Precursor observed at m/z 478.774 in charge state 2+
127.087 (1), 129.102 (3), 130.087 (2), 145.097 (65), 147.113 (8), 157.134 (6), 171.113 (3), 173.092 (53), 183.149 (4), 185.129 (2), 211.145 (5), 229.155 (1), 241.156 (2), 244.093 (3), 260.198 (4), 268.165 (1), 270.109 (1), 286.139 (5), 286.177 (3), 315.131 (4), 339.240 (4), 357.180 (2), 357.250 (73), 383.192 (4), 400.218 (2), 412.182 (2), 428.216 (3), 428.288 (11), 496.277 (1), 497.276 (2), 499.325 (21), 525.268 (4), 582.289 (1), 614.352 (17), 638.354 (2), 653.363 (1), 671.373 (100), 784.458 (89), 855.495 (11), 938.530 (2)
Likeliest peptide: TALGDAAPLK
Posterior probability: 0.99
PTMs: none
Explained intensity: 95%
Bond coverage: 9 of 9
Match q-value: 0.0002
From protein: Glutaredoxin-3 (LOC113505840, A0A7E5WW12)
Position in protein: 112-121
Precursor neutral mass: 955.533 Da
Order not fixed by the main ion series: none
Interpreted peaks: 129.102 is y1-H2O | 130.087 is y1-NH3 | 145.097 is a2 | 147.113 is y1 | 157.134 is int. AL-CO | 171.113 is int. LG | 173.092 is b2 | 183.149 is int. PL-CO | 185.129 is int. AL | 211.145 is int. PL | 244.093 is int. GDA | 260.198 is y2 | 268.165 is b3-H2O | 286.139 is int. LGD | 286.177 is b3 | 315.131 is int. GDAA | 339.240 is y3-H2O | 357.180 is int. ALGD | 357.250 is y3 | 428.288 is y4 | 499.325 is y5 | 582.289 is b7-H2O | 614.352 is y6 | 653.363 is y7-H2O | 671.373 is y7 | 784.458 is y8 | 855.495 is y9

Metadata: Organisms in this study: Spodoptera frugiperda and Trichoplusia ni. Sample conditions: strain: High Five; material: cells; extract: tryptic peptides, high pH reversed-phase prefractionated; method: MaxQuant Andromeda peak list, HCD FTMS. Peptides were generated by digestion with trypsin. These are deconvoluted peaks, so an ion of higher charge, the precursor included, can appear at its 1+ m/z.